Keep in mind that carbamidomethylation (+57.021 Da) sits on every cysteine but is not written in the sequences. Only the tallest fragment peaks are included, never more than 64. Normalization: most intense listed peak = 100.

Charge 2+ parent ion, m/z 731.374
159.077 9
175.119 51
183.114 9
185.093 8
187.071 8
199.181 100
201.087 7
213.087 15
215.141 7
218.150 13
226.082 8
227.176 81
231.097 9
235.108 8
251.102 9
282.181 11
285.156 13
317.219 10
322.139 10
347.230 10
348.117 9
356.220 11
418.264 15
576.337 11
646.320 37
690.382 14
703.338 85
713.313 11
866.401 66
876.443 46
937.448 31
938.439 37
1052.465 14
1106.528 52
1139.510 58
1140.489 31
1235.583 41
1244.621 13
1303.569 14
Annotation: y2 at 218.15; y3 at 317.22; y4 at 418.26; y6 at 576.34; y7 at 690.38; y9 at 876.44; y11 at 1106.53; y12 at 1235.58; b2 at 227.18; b3 at 356.22; b12 at 1244.62; a2 at 199.18; SA internal at 159.08; EG internal at 187.07; ET-H2O internal at 213.09; ET internal at 231.10
Proposed sequence: LLETEGENSATVAK
Confidence: confident
Calculated monoisotopic mass: 1460.7359 Da; Share of listed intensity explained: 45%; Backbone bonds with an ion: 8 of 13; Observed mass: 1460.733 Da; Stretches of unproven order: T4-E5, G6-E7, S9-A10, A13-K14

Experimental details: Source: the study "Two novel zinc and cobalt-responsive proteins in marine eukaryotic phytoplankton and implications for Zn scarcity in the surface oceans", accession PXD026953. Recorded for this sample: organism: Thalassiosira pseudonana; strain: CCMP1335; material: whole cells; treatment: cobalt added (no zinc); time: log phase; medium: EDTA-buffered trace metal seawater medium. The protease used was trypsin. Instrument: Q Exactive.